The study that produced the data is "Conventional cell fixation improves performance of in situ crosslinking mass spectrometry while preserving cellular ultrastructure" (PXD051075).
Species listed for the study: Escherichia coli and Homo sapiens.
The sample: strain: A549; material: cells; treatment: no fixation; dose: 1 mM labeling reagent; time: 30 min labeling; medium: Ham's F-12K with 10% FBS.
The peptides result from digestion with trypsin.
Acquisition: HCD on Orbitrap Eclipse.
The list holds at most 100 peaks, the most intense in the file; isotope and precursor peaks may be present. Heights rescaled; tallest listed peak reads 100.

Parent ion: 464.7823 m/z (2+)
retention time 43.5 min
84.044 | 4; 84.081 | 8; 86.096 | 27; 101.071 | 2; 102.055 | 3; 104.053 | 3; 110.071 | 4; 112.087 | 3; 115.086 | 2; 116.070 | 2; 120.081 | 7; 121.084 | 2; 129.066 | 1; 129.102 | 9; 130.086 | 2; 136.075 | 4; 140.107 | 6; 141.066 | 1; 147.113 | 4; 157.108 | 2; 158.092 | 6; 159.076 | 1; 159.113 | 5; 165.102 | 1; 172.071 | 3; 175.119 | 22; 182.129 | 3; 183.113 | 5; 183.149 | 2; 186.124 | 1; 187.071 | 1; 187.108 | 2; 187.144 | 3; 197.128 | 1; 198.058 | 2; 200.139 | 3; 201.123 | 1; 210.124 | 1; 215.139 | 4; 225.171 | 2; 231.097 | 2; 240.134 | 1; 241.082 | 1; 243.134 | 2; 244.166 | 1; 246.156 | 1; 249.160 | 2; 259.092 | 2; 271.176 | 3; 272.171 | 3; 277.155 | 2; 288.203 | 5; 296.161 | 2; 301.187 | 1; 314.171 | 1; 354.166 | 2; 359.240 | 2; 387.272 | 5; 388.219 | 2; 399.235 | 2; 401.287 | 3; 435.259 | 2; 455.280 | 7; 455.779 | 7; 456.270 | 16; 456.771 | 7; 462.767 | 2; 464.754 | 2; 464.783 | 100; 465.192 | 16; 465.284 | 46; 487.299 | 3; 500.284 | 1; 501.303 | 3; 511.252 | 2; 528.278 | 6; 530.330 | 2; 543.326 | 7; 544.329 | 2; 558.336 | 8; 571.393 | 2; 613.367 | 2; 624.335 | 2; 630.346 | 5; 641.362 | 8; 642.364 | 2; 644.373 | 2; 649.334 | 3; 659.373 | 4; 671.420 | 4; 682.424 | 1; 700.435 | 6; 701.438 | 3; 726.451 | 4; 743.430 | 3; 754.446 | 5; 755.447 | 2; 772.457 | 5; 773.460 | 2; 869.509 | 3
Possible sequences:
* RLEELLR (very high)
PTMs: none
Chemical formula: C40H73N13O12
Precursor error: -0.1 ppm
Share of listed intensity explained: 57%
Bond coverage: 6 of 6
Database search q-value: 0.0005
Residues the ladder does not order: none
Fragment ions: 84.044 imm(E-H2O), 86.096 imm(L/I), 102.055 imm(E), 112.087 imm(R-NH3), 157.108 y1-H2O, 158.092 y1-NH3, 175.119 y1, 271.176 y2-NH3, 288.203 y2, 399.235 b3, 401.287 y3, 456.270 p-NH3++, 456.771 p-NH3++ M+1, 464.783 p++, 465.284 p++ M+1, 500.284 a4, 511.252 b4-NH3, 528.278 b4, 530.330 y4, 613.367 a5, 624.335 b5-NH3, 641.362 b5, 642.364 b5 M+1, 659.373 y5, 726.451 a6, 754.446 b6, 755.447 b6 M+1, 772.457 y6, 773.460 y6 M+1